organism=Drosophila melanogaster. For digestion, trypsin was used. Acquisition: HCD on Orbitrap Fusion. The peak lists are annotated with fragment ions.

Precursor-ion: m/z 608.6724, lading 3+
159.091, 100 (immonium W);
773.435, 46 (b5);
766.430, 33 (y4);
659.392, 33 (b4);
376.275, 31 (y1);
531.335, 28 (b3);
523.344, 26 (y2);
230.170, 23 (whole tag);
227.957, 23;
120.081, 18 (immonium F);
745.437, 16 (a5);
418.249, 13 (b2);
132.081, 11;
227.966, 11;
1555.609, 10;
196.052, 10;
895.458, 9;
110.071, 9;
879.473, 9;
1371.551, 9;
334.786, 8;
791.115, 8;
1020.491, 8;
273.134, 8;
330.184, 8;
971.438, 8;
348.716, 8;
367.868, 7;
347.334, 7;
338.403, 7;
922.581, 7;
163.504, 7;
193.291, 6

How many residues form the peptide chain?
Number of residues: 11.

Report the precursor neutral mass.
1822.995 Da, found by subtracting 1.00728 from the m/z and multiplying the difference by 3.

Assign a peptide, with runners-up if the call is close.
(+229.16)-STLQNWVNEFK(+229.16)
Probability: 99%

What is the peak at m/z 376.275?
The ion observed at m/z 376.275 is y1. It represents the last residue (K), charge 1+.